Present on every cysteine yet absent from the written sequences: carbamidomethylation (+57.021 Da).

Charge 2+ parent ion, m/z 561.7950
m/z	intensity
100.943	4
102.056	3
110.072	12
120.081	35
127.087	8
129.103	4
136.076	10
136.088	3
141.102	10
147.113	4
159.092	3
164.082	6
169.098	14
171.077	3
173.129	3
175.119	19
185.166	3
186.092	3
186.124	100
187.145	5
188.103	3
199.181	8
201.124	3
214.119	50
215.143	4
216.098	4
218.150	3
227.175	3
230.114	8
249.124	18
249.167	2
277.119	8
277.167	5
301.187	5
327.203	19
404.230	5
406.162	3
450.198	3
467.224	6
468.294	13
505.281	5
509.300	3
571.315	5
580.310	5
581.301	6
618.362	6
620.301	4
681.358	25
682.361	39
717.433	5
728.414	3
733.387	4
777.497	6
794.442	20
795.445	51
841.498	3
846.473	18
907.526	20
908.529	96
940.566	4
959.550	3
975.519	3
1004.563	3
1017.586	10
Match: FEEVLTWAK
Confidence: 99%
Modified residues: none | Theoretical neutral mass: 1121.5757 Da | Mass error: -0.2 ppm | Share of listed intensity explained: 16% | Bonds covered: 8 of 8 | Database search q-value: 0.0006 | Neutral mass: 1121.575 Da
Assignments: immonium E = 102.056 | immonium F = 120.081 | y1-H2O = 129.103 | y1 = 147.113 | immonium W = 159.092 | y2-NH3 = 201.124 | y2 = 218.150 | a2 = 249.124 | b2 = 277.119 | y3 = 404.230 | b3 = 406.162 | y4 = 505.281 | y5 = 618.362 | y6 = 717.433 | y7 = 846.473 | y8 = 975.519
Apparently also in the isolation window: NTESIHYLM[Oxidation]LPPVR (3+), giving y1 = 175.119 | b2 = 216.098 | y4 = 468.294 | y6 = 728.414 | y7 = 841.498 | y8 = 1004.563

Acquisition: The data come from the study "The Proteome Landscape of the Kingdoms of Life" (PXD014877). Recorded for this sample: organism: Gallus gallus; fraction: high-pH fraction 7. The peptides come from proteins digested with trypsin. Instrument: Q Exactive (fragmentation by HCD).